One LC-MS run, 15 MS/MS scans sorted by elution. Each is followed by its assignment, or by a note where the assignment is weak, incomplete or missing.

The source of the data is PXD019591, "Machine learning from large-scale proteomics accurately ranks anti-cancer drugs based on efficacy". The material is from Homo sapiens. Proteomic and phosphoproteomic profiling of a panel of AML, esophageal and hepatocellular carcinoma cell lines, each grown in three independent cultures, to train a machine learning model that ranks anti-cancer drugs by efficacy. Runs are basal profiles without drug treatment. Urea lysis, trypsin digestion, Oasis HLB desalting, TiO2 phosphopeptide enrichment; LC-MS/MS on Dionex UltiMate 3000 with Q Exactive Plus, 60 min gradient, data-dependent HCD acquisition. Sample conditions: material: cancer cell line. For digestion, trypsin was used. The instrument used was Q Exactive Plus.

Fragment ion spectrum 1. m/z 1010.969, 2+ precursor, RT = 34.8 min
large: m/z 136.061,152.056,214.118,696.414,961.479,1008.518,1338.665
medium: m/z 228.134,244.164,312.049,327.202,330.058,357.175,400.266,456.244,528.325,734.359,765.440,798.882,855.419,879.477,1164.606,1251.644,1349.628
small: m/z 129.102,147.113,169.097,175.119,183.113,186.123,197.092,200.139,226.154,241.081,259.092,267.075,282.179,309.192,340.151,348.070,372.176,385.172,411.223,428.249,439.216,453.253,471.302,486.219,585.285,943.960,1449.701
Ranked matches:
1. VNLEESSGVENS(ph)PAGARPK | confident
Modifications: phosphorylation on S12
Molecular formula: C80H134N25O34P
Bond coverage: 11 of 18
Assigned peaks: 129.102 [y1-H2O], 147.113 [y1], 169.097 [internal PA], 186.123 [a2], 197.092 [b2-NH3], 200.139 [internal NL-CO], 214.118 [b2], 226.154 [y2-H2O], 228.134 [internal NL], 241.081 [internal EE-H2O], 244.164 [y2], 259.092 [internal EE], 309.192 [b3-H2O], 327.202 [b3], 357.175 [internal NLE], 372.176 [internal LEE], 400.266 [y3], 428.249 [a4], 439.216 [b4-NH3], 453.253 [internal PAGAR], 456.244 [b4], 471.302 [y4], 486.219 [internal NLEE], 528.325 [y5], 585.285 [b5], 696.414 [y7], 734.359 [y15-H3PO4++], 765.440 [y8-H3PO4], 798.882 [y16-H3PO4++], 855.419 [y17-H3PO4++], 879.477 [y9-H3PO4], 1008.518 [y10-H3PO4], 1164.606 [y12-H3PO4], 1251.644 [y13-H3PO4], 1338.665 [y14-H3PO4], 1349.628 [y13]

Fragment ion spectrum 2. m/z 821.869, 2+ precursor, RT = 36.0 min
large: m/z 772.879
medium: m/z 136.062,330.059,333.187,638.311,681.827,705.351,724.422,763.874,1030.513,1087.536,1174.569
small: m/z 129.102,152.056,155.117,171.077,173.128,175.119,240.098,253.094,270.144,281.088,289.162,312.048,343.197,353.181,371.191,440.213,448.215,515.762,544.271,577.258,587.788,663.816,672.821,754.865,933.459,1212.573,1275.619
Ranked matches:
1. S(ph)ISTSGPLDKEDTGR | leaning
2. SIS(ph)TSGPLDKEDTGR | doubtful
Localization is not certain.
Assigned peaks for the leading candidate: 175.119 [y1], 253.094 [a2], 270.144 [b3-H3PO4], 281.088 [b2], 333.187 [y3], 371.191 [b4-H3PO4], 448.215 [y4], 515.762 [y9++], 544.271 [y10++], 577.258 [y5], 587.788 [y11++], 638.311 [y12++], 672.821 [y13-H2O++], 681.827 [y13++], 705.351 [y6], 772.879 [p-H3PO4++], 933.459 [y8], 1030.513 [y9], 1087.536 [y10], 1174.569 [y11], 1212.573 [b12-H3PO4], 1275.619 [y12]

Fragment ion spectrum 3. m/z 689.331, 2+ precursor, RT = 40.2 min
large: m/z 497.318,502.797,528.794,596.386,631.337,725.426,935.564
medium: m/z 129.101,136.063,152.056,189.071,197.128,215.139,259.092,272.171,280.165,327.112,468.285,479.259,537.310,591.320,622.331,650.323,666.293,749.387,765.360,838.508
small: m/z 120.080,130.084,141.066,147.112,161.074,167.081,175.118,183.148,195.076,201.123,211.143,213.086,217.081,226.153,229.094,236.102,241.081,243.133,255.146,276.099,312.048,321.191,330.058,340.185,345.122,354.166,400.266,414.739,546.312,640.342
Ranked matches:
1. MGSS(ph)PLEVPKPR | confident
Modifications: phosphorylation on S4
Molecular formula: C56H97N16O20PS
Bond coverage: 10 of 11
Assigned peaks: 161.074 [a2], 175.118 [y1], 183.148 [internal PL-CO], 189.071 [b2], 197.128 [internal VP], 211.143 [internal PL], 215.139 [internal LE-CO], 226.153 [internal PK], 243.133 [internal LE], 255.146 [y2-NH3], 272.171 [y2], 276.099 [b3], 340.185 [internal PLE], 345.122 [b4-H3PO4], 400.266 [y3], 468.285 [y8++], 497.318 [y4], 502.797 [y9-H3PO4++], 546.312 [y10-H3PO4++], 596.386 [y5], 640.342 [p-H3PO4++], 725.426 [y6], 838.508 [y7], 935.564 [y8]

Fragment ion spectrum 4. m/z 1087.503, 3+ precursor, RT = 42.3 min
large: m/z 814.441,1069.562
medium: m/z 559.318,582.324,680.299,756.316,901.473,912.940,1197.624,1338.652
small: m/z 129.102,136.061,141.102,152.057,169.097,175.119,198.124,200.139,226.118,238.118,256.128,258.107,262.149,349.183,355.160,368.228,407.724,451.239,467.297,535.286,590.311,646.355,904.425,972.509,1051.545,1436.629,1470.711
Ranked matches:
1. KAS(ph)VVDPSTESSPAPQEGSEQPASPASPLSSR | confident
Modifications: phosphorylation on S3
Molecular formula: C132H215N38O56P
Bond coverage: 14 of 31
Assigned peaks: 141.102 [internal PA-CO], 169.097 [internal PA], 175.119 [y1], 198.124 [internal PQ-CO], 200.139 [b2], 226.118 [internal PQ], 238.118 [internal SPA-H2O], 256.128 [internal SPA], 258.107 [internal QE], 262.149 [y2], 349.183 [y3], 355.160 [internal PQE], 368.228 [b4-H3PO4], 407.724 [y8++], 451.239 [y9++], 467.297 [b5-H3PO4], 535.286 [y11++], 559.318 [y5], 582.324 [b6-H3PO4], 590.311 [y12-H2O++], 646.355 [y6], 680.299 [b6], 814.441 [y8], 901.473 [y9], 904.425 [y18-NH3++], 912.940 [y18++], 972.509 [y10], 1051.545 [y11-H2O], 1069.562 [y11], 1197.624 [y12], 1338.652 [b14-H3PO4], 1436.629 [b14], 1470.711 [y15]

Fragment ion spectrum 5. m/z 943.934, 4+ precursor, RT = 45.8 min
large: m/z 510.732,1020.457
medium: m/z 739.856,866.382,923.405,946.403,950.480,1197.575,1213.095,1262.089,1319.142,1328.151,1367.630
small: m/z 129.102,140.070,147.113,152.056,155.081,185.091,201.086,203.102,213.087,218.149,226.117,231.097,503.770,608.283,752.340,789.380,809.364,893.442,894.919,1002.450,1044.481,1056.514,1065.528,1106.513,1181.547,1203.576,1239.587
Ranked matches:
1. ETPQGELRPEVVEDEVPRS(ph)PVAEEPGGGGSSSSEAK | tentative
2. ET(ph)PQGELRPEVVEDEVPRSPVAEEPGGGGSSSSEAK | tentative
Localization is not certain.
Assigned peaks for the leading candidate: 129.102 [y1-H2O], 147.113 [y1], 155.081 [internal PG], 201.086 [internal AE], 203.102 [a2], 213.087 [b2-H2O], 218.149 [y2], 226.117 [internal PQ], 231.097 [b2], 510.732 [y12++], 608.283 [y6], 752.340 [y8], 809.364 [y9], 866.382 [y10], 893.442 [b8-H2O], 923.405 [y11], 1002.450 [y12-H2O], 1020.457 [y12], 1044.481 [y30+++], 1065.528 [b19-H3PO4++], 1106.513 [y32+++], 1181.547 [y34+++], 1203.576 [b21-H2O++], 1239.587 [b22-NH3++], 1328.151 [b24-H3PO4++]

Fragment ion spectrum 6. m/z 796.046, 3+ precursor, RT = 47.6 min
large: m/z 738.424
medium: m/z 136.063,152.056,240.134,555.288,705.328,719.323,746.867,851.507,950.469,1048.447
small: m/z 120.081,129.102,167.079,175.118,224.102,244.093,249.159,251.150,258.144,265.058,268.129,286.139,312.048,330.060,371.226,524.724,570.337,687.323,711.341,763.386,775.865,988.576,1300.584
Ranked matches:
1. S(ph)PTM(ox)EQAVQTASAHLPAPAAVGR | tentative
2. SPTM(ox)EQAVQTAS(ph)AHLPAPAAVGR | doubtful
3. SPTM(ox)EQAVQT(ph)ASAHLPAPAAVGR | doubtful
Localization is not certain.
Assigned peaks for the leading candidate: 167.079 [b2-H3PO4], 175.118 [y1], 240.134 [internal APA], 251.150 [internal HL], 265.058 [b2], 268.129 [b3-H3PO4], 570.337 [y6], 719.323 [b14-H3PO4++], 738.424 [y8], 763.386 [p-H3PO4+++], 775.865 [b15-H3PO4++], 851.507 [y9], 988.576 [y10], 1300.584 [b13-H3PO4]

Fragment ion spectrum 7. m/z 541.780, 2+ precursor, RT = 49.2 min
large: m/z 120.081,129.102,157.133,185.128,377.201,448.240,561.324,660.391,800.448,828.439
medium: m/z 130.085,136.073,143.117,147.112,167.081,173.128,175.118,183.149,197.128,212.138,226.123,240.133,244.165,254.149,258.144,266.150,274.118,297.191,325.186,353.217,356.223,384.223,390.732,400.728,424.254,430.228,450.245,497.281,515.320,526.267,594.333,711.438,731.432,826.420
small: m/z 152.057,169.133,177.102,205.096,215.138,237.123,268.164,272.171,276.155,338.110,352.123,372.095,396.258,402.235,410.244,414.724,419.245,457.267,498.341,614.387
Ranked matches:
1. ALS(ph)AVIATEK | confident
Modifications: phosphorylation on S3
Molecular formula: C44H80N11O18P
Bond coverage: 8 of 9
Assigned peaks: 129.102 [y1-H2O], 130.085 [y1-NH3], 147.112 [y1], 157.133 [a2], 185.128 [b2], 254.149 [b3-H3PO4], 258.144 [y2-H2O], 276.155 [y2], 325.186 [b4-H3PO4], 338.110 [internal S(ph)AV], 352.123 [b3], 377.201 [y3], 400.728 [y8-H3PO4++], 424.254 [b5-H3PO4], 430.228 [y4-H2O], 448.240 [y4], 457.267 [y9-H3PO4++], 561.324 [y5], 660.391 [y6], 731.432 [y7], 800.448 [y8-H3PO4]

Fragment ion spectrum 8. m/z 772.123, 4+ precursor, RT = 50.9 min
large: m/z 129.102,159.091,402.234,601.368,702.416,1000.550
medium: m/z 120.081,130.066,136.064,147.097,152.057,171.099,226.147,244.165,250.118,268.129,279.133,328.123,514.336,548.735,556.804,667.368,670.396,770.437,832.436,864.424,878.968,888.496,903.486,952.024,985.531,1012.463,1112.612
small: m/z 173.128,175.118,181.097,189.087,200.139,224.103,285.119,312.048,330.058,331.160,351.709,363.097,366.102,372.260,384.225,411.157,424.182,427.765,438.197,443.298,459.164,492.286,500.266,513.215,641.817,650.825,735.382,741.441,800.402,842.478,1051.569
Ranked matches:
1. SS(ph)PTSPTSC(cam)TPPPRPPVLEEWTSAAKPK | doubtful
2. SSPTS(ph)PTSC(cam)TPPPRPPVLEEWTSAAKPK | doubtful
3. S(ph)SPTSPTSC(cam)TPPPRPPVLEEWTSAAKPK | doubtful
4. SSPTSPTSC(cam)T(ph)PPPRPPVLEEWTSAAKPK | doubtful
Localization is not certain.
Assigned peaks for the leading candidate: 129.102 [y1-H2O], 159.091 [imm W], 244.165 [y2], 331.160 [internal TSAA], 351.709 [y7++], 372.260 [y3], 443.298 [y4], 500.266 [y9-H2O++], 514.336 [y5], 601.368 [y6], 667.368 [y18+++], 702.416 [y7], 888.496 [y8], 903.486 [y16++], 952.024 [y17++], 1000.550 [y18++]

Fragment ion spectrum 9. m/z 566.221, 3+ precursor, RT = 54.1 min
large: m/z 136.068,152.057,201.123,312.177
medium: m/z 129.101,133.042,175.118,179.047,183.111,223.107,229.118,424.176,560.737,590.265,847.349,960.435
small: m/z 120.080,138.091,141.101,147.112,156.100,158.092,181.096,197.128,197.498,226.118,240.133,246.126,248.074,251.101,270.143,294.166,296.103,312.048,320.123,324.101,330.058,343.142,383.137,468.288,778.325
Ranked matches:
1. DLSYC(cam)LS(ph)GMYDHR | confident
Modifications: carbamidomethylation on C5 and phosphorylation on S7
Molecular formula: C68H102N19O26PS2
Bond coverage: 5 of 12
Assigned peaks: 133.042 [imm C(cam)], 158.092 [y1-NH3], 175.118 [y1], 201.123 [a2], 223.107 [internal SY-CO], 229.118 [b2], 251.101 [internal SY], 294.166 [y2-H2O], 296.103 [internal YC(cam)-CO], 312.177 [y2], 324.101 [internal YC(cam)], 424.176 [y7-H3PO4++], 560.737 [y9-H3PO4++], 590.265 [y4], 778.325 [y6], 847.349 [y7-H3PO4], 960.435 [y8-H3PO4]

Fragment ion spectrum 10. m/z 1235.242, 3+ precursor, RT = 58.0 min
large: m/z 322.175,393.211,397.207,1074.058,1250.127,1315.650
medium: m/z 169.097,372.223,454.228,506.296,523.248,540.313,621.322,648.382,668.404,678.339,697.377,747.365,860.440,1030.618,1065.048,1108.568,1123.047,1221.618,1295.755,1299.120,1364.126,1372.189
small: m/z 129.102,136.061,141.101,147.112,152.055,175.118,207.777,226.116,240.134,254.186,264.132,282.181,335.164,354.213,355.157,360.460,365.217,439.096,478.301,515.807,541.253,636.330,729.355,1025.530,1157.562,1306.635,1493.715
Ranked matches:
1. (pyro)-QLPALDGSLMGPES(ph)PPAQEEEAPVS(ph)PHKKPAPQK | fairly confident
Modifications: cyclisation to pyroglutamate on the N-terminus, phosphorylation on S14 and phosphorylation on S25
Molecular formula: C156H249N41O57P2S
Bond coverage: 12 of 33
Assigned peaks: 129.102 [y1-H2O], 141.101 [internal PA-CO], 147.112 [y1], 169.097 [internal PA], 226.116 [internal PQ], 282.181 [internal LPA], 322.175 [b3], 354.213 [y3-H2O], 365.217 [a4], 372.223 [y3], 393.211 [b4], 397.207 [internal PALD], 454.228 [internal PALDG], 478.301 [a5], 506.296 [b5], 515.807 [y9++], 523.248 [internal PPAQE], 540.313 [y5], 621.322 [b6], 648.382 [y12-H3PO4++], 668.404 [y6], 678.339 [b7], 697.377 [y12++], 747.365 [b8-H2O], 860.440 [b9-H2O], 1025.530 [y19-H3PO4++], 1030.618 [y9], 1074.058 [y20-H3PO4++], 1123.047 [y20++], 1157.562 [y21-H3PO4++], 1295.755 [y12-H3PO4], 1299.120 [y24-H3PO4++]

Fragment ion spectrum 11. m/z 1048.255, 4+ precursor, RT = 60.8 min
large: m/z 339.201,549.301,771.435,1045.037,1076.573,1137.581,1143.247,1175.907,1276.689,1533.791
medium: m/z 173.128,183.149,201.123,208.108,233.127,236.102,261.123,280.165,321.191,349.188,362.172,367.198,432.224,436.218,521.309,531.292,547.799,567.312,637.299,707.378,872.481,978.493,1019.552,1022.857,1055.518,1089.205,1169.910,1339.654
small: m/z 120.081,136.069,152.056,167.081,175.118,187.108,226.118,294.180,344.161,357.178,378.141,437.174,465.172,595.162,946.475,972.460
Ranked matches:
1. TVSS(ph)PIPYTPS(ph)PSSSRPISPGLSYASHTVGFTPPTSLTR | doubtful
2. TVSSPIPYTPS(ph)PSSSRPIS(ph)PGLSYASHTVGFTPPTSLTR | doubtful
3. TVSS(ph)PIPYTPSPS(ph)SSRPISPGLSYASHTVGFTPPTSLTR | doubtful
4. TVS(ph)SPIPYTPS(ph)PSSSRPISPGLSYASHTVGFTPPTSLTR | doubtful
Localization is not certain.
Assigned peaks for the leading candidate: 120.081 [imm F], 173.128 [a2], 175.118 [y1], 187.108 [internal VS], 201.123 [b2], 233.127 [internal PY-CO], 261.123 [internal PY], 280.165 [y5-H2O++], 344.161 [internal PYT-H2O], 357.178 [b4-H3PO4], 362.172 [internal PYT], 378.141 [internal S(ph)PI], 465.172 [internal SS(ph)PI], 567.312 [b6-H3PO4], 707.378 [y13++], 771.435 [y7], 872.481 [y8], 1019.552 [y9], 1045.037 [y20++], 1055.518 [y30+++], 1076.573 [y10], 1089.205 [y31+++], 1175.907 [y33+++], 1276.689 [y12], 1533.791 [y30-H3PO4++]

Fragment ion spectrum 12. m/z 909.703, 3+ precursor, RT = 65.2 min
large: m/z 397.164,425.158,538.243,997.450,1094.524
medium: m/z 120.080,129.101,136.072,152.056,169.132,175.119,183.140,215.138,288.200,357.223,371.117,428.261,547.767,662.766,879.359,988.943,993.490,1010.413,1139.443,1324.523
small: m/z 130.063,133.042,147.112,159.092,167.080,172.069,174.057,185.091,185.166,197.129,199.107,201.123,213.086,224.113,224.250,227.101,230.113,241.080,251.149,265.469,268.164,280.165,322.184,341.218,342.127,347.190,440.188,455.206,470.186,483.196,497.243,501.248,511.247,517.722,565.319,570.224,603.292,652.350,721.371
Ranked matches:
1. (ac)-MNHLPEDMENALTGSQS(ph)SHAS(ph)LR | tentative
2. (ac)-MNHLPEDMENALTGS(ph)QSSHAS(ph)LR | tentative
Localization is not certain.
Assigned peaks for the leading candidate: 174.057 [b1], 175.119 [y1], 197.129 [internal LT-H2O], 199.107 [internal PE-CO], 213.086 [b3++], 215.138 [internal LT], 227.101 [internal PE], 251.149 [internal HL], 288.200 [y2], 342.127 [internal PED], 357.223 [y3-H3PO4], 397.164 [a3], 425.158 [b3], 428.261 [y4-H3PO4], 440.188 [b7++], 455.206 [y3], 517.722 [y9-H3PO4++], 538.243 [b4], 565.319 [y5-H3PO4], 570.224 [b9++], 652.350 [y6-H3PO4], 662.766 [b11++], 879.359 [b7], 1010.413 [b8], 1139.443 [b9], 1324.523 [b11]

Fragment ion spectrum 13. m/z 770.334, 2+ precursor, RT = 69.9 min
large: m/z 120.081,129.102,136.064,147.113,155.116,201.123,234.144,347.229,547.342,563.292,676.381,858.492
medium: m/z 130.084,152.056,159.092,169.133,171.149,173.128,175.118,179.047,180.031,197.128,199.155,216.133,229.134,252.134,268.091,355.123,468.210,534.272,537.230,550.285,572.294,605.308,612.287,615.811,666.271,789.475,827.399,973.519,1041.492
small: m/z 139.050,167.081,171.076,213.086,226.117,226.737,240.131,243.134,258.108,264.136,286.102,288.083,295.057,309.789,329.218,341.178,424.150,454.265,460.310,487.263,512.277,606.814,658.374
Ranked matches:
1. LSS(ph)TDS(ph)LESLLSK | leaning
2. LSST(ph)DS(ph)LESLLSK | doubtful
3. LS(ph)STDS(ph)LESLLSK | doubtful
Localization is not certain.
Assigned peaks for the leading candidate: 129.102 [y1-H2O], 130.084 [y1-NH3], 147.113 [y1], 173.128 [a2], 201.123 [b2], 216.133 [y2-H2O], 234.144 [y2], 243.134 [internal LE], 329.218 [y3-H2O], 347.229 [y3], 460.310 [y4], 487.263 [y9-H3PO4++], 547.342 [y5], 658.374 [y6-H2O], 676.381 [y6], 789.475 [y7], 858.492 [y8-H3PO4], 973.519 [y9-H3PO4]

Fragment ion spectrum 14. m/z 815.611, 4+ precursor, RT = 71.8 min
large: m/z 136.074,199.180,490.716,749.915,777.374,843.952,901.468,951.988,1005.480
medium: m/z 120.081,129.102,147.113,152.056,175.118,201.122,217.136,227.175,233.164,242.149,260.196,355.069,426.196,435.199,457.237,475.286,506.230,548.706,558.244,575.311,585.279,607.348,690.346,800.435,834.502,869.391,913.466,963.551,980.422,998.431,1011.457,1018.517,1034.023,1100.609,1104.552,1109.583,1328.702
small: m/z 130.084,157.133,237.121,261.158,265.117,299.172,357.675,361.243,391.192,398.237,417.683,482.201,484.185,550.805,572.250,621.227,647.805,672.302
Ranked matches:
1. MLS(ph)RDSS(ph)QEYTDSTGIDLHEFLVNTLK | tentative
2. MLS(ph)RDS(ph)SQEYTDSTGIDLHEFLVNTLK | doubtful
3. MLSRDS(ph)S(ph)QEYTDSTGIDLHEFLVNTLK | doubtful
Localization is not certain.
Assigned peaks for the leading candidate: 120.081 [imm F], 129.102 [y1-H2O], 130.084 [y1-NH3], 136.074 [imm Y], 147.113 [y1], 217.136 [a2], 233.164 [internal FL-CO], 237.121 [internal YT-CO], 260.196 [y2], 261.158 [internal FL], 265.117 [internal YT], 361.243 [y3], 475.286 [y4], 484.185 [b8-H3PO4++], 548.706 [b9-H3PO4++], 550.805 [y9++], 585.279 [b5-H3PO4], 607.348 [y10++], 672.302 [b6-H3PO4], 749.915 [y13++], 800.435 [y14++], 834.502 [y7], 843.952 [y15++], 901.468 [y16++], 951.988 [y17++], 963.551 [y8], 1100.609 [y9], 1328.702 [y11]

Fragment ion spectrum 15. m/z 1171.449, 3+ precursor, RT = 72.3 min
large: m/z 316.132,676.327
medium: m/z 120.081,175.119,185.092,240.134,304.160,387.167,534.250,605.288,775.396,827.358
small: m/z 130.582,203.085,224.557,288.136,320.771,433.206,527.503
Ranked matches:
1. (ac)-AAMAPGGS(ph)GSGGGVNPFLSDS(ph)DEDDDEVAATEER | doubtful
2. (ac)-AAMAPGGSGS(ph)GGGVNPFLSDS(ph)DEDDDEVAATEER | doubtful
3. (ac)-AAMAPGGS(ph)GSGGGVNPFLS(ph)DSDEDDDEVAATEER | doubtful
4. (ac)-AAMAPGGSGS(ph)GGGVNPFLS(ph)DSDEDDDEVAATEER | doubtful
Localization is not certain.
Assigned peaks for the leading candidate: 120.081 [imm F], 175.119 [y1], 185.092 [b2], 203.085 [internal AM], 288.136 [a3], 304.160 [y2], 316.132 [b3], 387.167 [b4], 433.206 [y3], 534.250 [y4], 605.288 [y5], 676.327 [y6], 775.396 [y7]